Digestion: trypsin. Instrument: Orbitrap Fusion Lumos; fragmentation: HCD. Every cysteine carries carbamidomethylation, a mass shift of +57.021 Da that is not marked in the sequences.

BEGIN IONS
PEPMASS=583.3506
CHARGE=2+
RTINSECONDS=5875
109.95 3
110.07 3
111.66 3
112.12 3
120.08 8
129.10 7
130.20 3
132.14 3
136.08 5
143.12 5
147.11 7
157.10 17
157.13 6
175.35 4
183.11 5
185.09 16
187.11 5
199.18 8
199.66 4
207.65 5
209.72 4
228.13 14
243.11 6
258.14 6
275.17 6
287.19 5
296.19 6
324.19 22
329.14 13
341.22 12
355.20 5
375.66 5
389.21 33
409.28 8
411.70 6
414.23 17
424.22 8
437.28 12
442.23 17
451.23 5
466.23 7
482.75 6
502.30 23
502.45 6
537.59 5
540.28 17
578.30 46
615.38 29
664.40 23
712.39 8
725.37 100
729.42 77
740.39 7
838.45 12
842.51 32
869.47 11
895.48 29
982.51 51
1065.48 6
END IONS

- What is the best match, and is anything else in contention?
  [-17.0265]-QVIINLINQK
ID confidence: confident
Lower-ranked matches: none close

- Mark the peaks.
  y6: 729.42
y3: 389.21
y7: 842.51
y5: 615.38
y4: 502.30
b6: 664.40
b3: 324.19
int(IIN): 341.22
b4: 437.28
a4: 409.28
y6-17: 712.39
y1-18: 129.10
y1: 147.11
a3: 296.19
y2-17: 258.14
y2: 275.17
a2: 183.11